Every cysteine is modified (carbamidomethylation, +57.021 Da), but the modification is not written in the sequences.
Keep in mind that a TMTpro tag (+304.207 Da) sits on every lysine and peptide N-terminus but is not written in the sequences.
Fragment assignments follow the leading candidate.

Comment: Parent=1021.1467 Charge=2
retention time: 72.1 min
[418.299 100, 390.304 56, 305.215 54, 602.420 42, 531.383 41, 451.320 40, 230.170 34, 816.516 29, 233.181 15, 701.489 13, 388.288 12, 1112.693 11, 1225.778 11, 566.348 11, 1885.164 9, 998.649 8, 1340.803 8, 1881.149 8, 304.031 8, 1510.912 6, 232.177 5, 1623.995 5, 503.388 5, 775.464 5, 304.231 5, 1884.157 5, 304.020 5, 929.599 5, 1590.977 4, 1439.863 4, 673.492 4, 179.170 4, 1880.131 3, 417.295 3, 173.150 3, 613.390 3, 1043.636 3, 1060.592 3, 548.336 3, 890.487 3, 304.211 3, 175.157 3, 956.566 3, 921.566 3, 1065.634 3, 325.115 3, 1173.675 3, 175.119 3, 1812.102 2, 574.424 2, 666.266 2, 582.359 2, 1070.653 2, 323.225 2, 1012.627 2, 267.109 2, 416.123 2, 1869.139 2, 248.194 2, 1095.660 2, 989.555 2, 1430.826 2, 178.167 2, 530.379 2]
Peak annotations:
y1	451.320
y2	566.348
y3	998.649
y4	1112.693
y5	1225.778
y5^2	613.390
y6	1340.803
y7	1439.863
y8	1510.912
y9	1623.995
b1	418.299
b2	531.383
b3	602.420
b4	701.489
b5	816.516
b6	929.599
b7	1043.636
b9	1590.977
y2-18	548.336
y4-17	1095.660
a1	390.304
a2	503.388
a3	574.424
a4	673.492
precursor-17^2	1012.627
int DINK	775.464
cleaved tag	305.215
What it could be: {"IIAVDINKDK": 0.99}
Mass error: +1.2 ppm | Backbone bonds with an ion: 9 of 9 | Precursor neutral mass: 2040.279 Da

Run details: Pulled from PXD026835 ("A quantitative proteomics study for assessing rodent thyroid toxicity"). organism=Rattus norvegicus. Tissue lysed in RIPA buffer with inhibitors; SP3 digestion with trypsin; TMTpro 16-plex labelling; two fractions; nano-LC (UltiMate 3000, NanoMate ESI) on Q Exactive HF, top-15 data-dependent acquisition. Protease for the digest: trypsin. Spectra were recorded on Q Exactive HF using HCD fragmentation.